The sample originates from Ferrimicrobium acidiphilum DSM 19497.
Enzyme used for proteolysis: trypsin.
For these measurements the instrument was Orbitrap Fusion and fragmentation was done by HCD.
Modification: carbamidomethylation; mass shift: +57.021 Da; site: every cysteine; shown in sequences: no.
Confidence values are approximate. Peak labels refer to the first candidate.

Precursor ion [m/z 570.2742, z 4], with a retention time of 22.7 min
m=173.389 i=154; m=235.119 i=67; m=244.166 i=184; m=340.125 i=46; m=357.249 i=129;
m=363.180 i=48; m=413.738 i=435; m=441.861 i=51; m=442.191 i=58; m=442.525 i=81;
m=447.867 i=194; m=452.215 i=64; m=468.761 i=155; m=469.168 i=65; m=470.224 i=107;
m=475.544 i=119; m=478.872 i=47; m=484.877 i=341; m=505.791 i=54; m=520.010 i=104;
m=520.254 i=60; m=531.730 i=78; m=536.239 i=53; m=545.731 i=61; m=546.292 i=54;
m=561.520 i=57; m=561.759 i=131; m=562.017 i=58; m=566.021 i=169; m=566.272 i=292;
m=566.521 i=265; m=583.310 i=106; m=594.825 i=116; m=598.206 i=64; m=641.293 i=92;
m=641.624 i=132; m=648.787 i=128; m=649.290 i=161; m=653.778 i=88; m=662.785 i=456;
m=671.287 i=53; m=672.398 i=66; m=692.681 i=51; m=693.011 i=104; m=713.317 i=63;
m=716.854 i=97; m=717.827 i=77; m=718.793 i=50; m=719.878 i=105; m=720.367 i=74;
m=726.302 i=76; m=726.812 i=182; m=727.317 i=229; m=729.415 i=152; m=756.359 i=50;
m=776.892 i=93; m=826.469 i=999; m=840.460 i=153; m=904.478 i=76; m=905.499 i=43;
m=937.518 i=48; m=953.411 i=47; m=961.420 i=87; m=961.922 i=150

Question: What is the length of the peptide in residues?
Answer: 20 amino acid residues.

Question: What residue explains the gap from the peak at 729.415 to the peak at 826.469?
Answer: gap=97.054; residue=proline (P); residue mass=97.053

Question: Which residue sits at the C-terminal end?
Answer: K, lysine.

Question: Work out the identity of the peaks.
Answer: 244.17 y2, 357.25 y3, 672.40 y6, 729.42 y7, 826.47 y8, 413.74 y8++, 546.29 y10++, 594.83 y11++, 719.88 y13++, 776.89 y14++, 692.68 y18+++, 340.13 b3, 469.17 b4, 598.21 b5, 726.30 b6, 545.73 b9++, 662.79 b11++, 442.19 b11+++, 726.81 b12++, 484.88 b12+++, 536.24 b14+++, 961.42 b17++, 641.29 b17+++, 468.76 y9-H2O++, 653.78 b11-H2O++, 566.02 precursor-NH3++++, 235.12 int(PH), 363.18 int(PHQ), 470.22 int(PGSLD), 583.31 int(PGSLDL), 442.53 b11+++ M+1, 566.27 precursor-NH3++++ M+1, 566.52 precursor-NH3++++ M+2, 641.62 b17+++ M+1, 693.01 y18+++ M+1, 727.32 b12++ M+1, 961.92 b17++ M+1

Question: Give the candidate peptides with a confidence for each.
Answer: SDHEEKNSYPHQPGSLDLPK
Posterior probability: 0.99

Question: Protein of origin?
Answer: Isoleucine--tRNA ligase (ileS, A0A0D8FWJ5), residues 2 to 21.

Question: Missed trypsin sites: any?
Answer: The missed-cleavage count is 1, with no cut after K6.

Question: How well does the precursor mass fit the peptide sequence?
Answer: The expected m/z is 570.2738, making the error +0.7 ppm.

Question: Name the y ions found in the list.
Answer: y2, y3, y6, y7, y8, y10, y11, y13, y14 and y18.